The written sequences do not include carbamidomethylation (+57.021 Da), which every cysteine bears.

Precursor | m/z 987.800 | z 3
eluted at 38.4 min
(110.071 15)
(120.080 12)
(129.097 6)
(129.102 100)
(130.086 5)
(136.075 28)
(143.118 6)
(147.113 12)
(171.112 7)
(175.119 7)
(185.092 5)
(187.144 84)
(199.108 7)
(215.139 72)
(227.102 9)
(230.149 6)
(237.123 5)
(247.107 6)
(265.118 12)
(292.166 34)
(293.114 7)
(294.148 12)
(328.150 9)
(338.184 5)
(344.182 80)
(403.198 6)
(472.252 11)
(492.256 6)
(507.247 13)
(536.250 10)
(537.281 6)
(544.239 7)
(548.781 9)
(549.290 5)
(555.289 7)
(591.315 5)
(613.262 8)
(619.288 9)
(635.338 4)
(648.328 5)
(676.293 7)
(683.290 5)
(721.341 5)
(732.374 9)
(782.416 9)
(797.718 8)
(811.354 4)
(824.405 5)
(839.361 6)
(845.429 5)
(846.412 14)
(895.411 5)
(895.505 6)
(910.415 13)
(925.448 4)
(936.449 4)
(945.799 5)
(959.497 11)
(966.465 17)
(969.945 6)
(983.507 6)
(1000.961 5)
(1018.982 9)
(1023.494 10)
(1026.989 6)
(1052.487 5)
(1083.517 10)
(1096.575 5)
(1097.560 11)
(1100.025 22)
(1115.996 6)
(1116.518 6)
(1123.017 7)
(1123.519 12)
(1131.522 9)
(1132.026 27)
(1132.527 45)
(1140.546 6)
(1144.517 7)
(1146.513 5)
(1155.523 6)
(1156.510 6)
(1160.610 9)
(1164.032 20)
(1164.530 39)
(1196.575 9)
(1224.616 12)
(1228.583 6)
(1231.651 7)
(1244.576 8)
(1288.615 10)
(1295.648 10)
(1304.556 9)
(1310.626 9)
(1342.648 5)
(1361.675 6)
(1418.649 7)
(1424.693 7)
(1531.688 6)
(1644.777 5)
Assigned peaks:
imm(H) 110.071
imm(F) 120.080
y1-18 129.102
y1-17 130.086
imm(Y) 136.075
y1 147.113
a2 187.144
b2 215.139
y2-64 230.149
y2 294.148
int PET 328.150
b3 344.182
y5-64 472.252
b4 507.247
y5 536.250
y6-64 619.288
b5 635.338
int PETSFN 676.293
y6 683.290
y7-64 732.374
y8-64 846.412
y8 910.415
y9-64 959.497
prec-64^3+ 966.465
b17^2+ 969.945
y9 1023.494
b19^2+ 1083.517
b20-17^2+ 1131.522
y21-64^2+ 1132.026
y21-64^2+ M+1 1132.527
y21-17^2+ 1155.523
y21^2+ 1164.032
y21^2+ M+1 1164.530
b10 1196.575
y12-64 1224.616
y12 1288.615
y13-64 1295.648
b11 1310.626
y14-64 1424.693
Best hit: TIEYKPETSFNYEAGAHLNLM(ox)GGQM(ox)K
Confidence: 0.99
PTMs: oxidation on M21 and oxidation on M25
Chemical formula: C129H197N33O43S2
Measured neutral mass: 2960.378 Da

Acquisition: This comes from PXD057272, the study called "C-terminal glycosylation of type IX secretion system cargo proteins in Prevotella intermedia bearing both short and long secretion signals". The sample analysed here came from Prevotella intermedia ATCC 25611 = DSM 20706. Sample conditions: strain: ATCC 25611; medium: brain-heart infusion and tryptic soy broth with hemin, vitamin K and cysteine; time: 24 h growth. Enzyme: trypsin. These spectra were measured on Orbitrap Fusion Lumos.